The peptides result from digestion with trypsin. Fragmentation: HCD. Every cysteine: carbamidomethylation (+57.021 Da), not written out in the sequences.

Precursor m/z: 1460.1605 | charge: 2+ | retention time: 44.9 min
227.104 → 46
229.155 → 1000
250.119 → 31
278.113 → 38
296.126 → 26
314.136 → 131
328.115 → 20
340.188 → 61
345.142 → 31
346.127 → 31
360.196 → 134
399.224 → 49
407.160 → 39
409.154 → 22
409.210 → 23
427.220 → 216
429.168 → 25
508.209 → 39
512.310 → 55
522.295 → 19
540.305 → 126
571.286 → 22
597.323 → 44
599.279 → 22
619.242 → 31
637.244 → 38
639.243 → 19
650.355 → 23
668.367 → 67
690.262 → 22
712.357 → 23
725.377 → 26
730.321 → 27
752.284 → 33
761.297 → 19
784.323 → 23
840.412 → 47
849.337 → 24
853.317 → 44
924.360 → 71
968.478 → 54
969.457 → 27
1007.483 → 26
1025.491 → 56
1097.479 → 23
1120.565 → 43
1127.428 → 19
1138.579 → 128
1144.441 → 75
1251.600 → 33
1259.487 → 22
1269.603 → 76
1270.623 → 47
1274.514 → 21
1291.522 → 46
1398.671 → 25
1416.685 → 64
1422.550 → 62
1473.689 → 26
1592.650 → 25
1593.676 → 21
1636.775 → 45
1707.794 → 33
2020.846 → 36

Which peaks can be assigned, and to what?
229.155  y2 +PL
360.196  y3 +M
314.136  b3 +SPE
427.220  b4 +L
540.305  b5 +I
597.323  b6 +G
668.367  b7 +A
725.377  b8 +G
840.412  b9 +D
968.478  b10 +Q
1025.491  b11 +G
1138.579  b12 +I
1269.603  b13 +M
1416.685  b14 +F
1636.775  b16 +GY
1707.794  b17 +A
296.126  b3-H2O
409.210  b4-H2O
522.295  b5-H2O
650.355  b7-H2O
1007.483  b11-H2O
1120.565  b12-H2O
1251.600  b13-H2O
1398.671  b14-H2O
399.224  a4
512.310  a5
227.104  int(PE)
250.119  int(NY-CO)
278.113  int(NY)
328.115  int(TDE-H2O)
340.188  int(PEL)
345.142  int(TEN)
346.127  int(TDE)
407.160  int(ENY)
409.154  int(NYM)
508.209  int(TENY)

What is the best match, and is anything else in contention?
SPELIGAGDQGIMFGYATDETENYMPL
Probability: 99%
Close rivals: none in contention

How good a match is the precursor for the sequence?
Computed m/z 1460.1568, giving +2.5 ppm error.

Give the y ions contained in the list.
y2 and y3.

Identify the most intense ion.
Ion y2 is the peak at m/z 229.155: the last 2 residues (PL), charge 1+.

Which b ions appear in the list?
b3, b4, b5, b6, b7, b8, b9, b10, b11, b12, b13, b14, b16 and b17.